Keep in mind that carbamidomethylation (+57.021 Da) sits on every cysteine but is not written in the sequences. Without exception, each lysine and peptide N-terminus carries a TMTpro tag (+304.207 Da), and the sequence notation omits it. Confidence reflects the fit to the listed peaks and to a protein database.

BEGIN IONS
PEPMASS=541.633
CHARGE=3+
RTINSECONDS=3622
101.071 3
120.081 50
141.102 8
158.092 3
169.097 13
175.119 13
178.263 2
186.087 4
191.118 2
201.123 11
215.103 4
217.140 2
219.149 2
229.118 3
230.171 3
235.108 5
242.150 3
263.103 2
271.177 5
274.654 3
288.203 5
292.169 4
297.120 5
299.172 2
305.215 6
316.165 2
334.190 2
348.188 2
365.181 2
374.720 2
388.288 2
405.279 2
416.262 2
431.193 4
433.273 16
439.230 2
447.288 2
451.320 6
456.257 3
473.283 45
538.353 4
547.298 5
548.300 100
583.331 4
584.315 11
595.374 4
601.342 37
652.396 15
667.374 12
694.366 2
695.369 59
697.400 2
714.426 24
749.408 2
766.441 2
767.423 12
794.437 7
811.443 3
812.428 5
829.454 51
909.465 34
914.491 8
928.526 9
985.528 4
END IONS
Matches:
1. QDFVDLQGQLR (prob. 0.99)
Mods: only the fixed ones; Molecular formula: C65[13C]7H116N18[15N]2O22; Measured neutral mass: 1621.877 Da
Annotation:
175.119	y1
288.203	y2
416.262	y3
473.283	y4
601.342	y5
714.426	y6
829.454	y7
928.526	y8
433.273	b1
548.300	b2
695.369	b3
794.437	b4
909.465	b5
158.092	y1-NH3
271.177	y2-NH3
456.257	y4-NH3
584.315	y5-NH3
697.400	y6-NH3
811.443	y7-H2O
812.428	y7-NH3
405.279	a1
667.374	a3
766.441	a4
186.087	QG internal
201.123	DL-CO internal
215.103	VD internal
229.118	DL internal
235.108	DF-CO internal
242.150	LQ internal
263.103	DF internal
299.172	LQG internal
101.071	Imm-Q
120.081	Imm-F
305.215	intact tag

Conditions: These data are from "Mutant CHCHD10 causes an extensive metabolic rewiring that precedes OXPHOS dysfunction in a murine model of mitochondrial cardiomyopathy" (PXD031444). Organism: Mus musculus. Protease used: trypsin. Mass spectrometer Orbitrap Fusion Lumos, fragmentation HCD.